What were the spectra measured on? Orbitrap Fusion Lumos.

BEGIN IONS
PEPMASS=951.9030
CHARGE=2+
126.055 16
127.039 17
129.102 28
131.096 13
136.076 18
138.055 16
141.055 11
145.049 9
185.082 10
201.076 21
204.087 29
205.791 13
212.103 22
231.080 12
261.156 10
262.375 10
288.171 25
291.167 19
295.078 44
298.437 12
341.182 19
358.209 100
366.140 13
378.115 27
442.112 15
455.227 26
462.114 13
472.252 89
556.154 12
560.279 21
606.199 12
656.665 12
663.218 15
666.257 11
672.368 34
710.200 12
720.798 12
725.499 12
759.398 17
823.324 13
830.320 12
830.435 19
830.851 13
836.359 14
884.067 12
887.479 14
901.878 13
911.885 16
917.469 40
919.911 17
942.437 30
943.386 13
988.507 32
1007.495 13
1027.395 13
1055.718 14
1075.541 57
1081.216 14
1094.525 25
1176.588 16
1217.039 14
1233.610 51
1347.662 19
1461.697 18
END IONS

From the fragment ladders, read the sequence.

Precursor neutral mass is 1901.791 Da (m/z 951.9030, charge state 2+).

y ions in order from the C-terminus, measured from water plus a proton (19.018):
y2 261.156: +242.138 = possibly E + L/I, or K + N (order not shown)
y3 358.209: +97.053 = P
y4 472.252: +114.043 = N
y6 672.368: +200.116 = possibly L/I + S, or T + V (order not shown)
y7 759.398: +87.030 = S
y8 830.435: +71.037 = A
y9 917.469: +87.034 = S
y10 988.507: +71.038 = A
y11 1075.541: +87.034 = S
y12 1176.588: +101.047 = T
y13 1233.610: +57.022 = G
y14 1347.662: +114.052 = N
y15 1461.697: +114.035 = N
From the last y ion up to MH+: 441.10 = a gap that this step does not resolve

b ladder (N-terminus first), start = proton (1.007):
b2 295.078: +294.071 = tentatively M(+15.99) + M(+15.99)
b3 442.112: +147.034 = M(+15.99)
b4 556.154: +114.042 = N

These steps get as far as [gap 294.071]M[+15.9949]NNGTSASAS[gap 200.116]NP[gap 242.138], leaving the gaps open.

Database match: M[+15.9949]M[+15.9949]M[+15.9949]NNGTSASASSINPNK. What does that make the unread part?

294.071 Da is M[+15.9949]M[+15.9949], whose residues add up to 294.071.
200.116 Da is SI, whose residues add up to 200.116.
242.138 Da is NK, whose residues add up to 242.138.
Whole peptide: calculated 1901.792 Da, measured 1901.791.

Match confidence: almost certain
Annotation:
m/z 129.102: y(1)-H2O
m/z 212.103: int NP
m/z 231.080: b(2)-CH4SO
m/z 261.156: y(2)
m/z 295.078: b(2)
m/z 341.182: y(3)-NH3
m/z 358.209: y(3)
m/z 378.115: b(3)-CH4SO
m/z 442.112: b(3)
m/z 455.227: y(4)-NH3
m/z 472.252: y(4)
m/z 556.154: b(4)
m/z 606.199: b(5)-CH4SO
m/z 663.218: b(6)-CH4SO
m/z 672.368: y(6)
m/z 710.200: b(6)-NH3
m/z 759.398: y(7)
m/z 830.435: y(8)
m/z 917.469: y(9)
m/z 919.911: parent-CH4SO++
m/z 943.386: parent-NH3++
m/z 988.507: y(10)
m/z 1075.541: y(11)
m/z 1176.588: y(12)
m/z 1233.610: y(13)
m/z 1347.662: y(14)
m/z 1461.697: y(15)